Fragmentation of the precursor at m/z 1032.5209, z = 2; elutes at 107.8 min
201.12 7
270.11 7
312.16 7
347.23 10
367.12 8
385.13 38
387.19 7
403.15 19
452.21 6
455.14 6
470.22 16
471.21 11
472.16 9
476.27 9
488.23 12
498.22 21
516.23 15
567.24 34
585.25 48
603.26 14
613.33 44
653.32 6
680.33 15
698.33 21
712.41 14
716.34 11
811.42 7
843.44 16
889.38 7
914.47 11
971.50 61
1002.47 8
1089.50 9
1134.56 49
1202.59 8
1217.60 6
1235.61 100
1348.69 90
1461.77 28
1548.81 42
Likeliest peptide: EGTDLSIITYGAMVHESLK
Match confidence: secure
Modified residues: none
Elemental formula: C90H146N22O31S
Calculated monoisotopic mass: 2063.0245 Da
Mass error: +1.3 ppm
Intensity explained: 81%
Bond coverage: 12 of 18
Precursor neutral mass: 2063.027 Da
Residues the ladder does not order: E1-D4, M13-V14, S17-K19
Annotation:
201.12 7 int. LS
270.11 7 b3-H2O+
312.16 7 unassigned
347.23 10 y3+
367.12 8 unassigned
385.13 38 b4-H2O+
387.19 7 int. GTDL
403.15 19 b4+
452.21 6 unassigned
455.14 6 unassigned
470.22 16 unassigned
471.21 11 unassigned
472.16 9 unassigned
476.27 9 y4+
488.23 12 a5+
498.22 21 b5-H2O+
516.23 15 b5+
567.24 34 unassigned
585.25 48 b6-H2O+
603.26 14 b6+
613.33 44 y5+
653.32 6 unassigned
680.33 15 unassigned
698.33 21 b7-H2O+
712.41 14 unassigned
716.34 11 b7+
811.42 7 b8-H2O+
843.44 16 y7+
889.38 7 unassigned
914.47 11 y8+
971.50 61 y9+
1002.47 8 unassigned
1089.50 9 unassigned
1134.56 49 y10+
1202.59 8 unassigned
1217.60 6 y11-H2O+
1235.61 100 y11+
1348.69 90 y12+
1461.77 28 y13+
1548.81 42 y14+

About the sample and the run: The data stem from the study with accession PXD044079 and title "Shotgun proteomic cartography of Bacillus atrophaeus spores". The analysed material came from Bacillus atrophaeus ATCC 9372. Sample conditions: strain: ATCC 9372; material: spores; extract: SDS-PAGE single band, trypsin digest. The sample was digested using trypsin. Analysis was carried out on Q Exactive HF.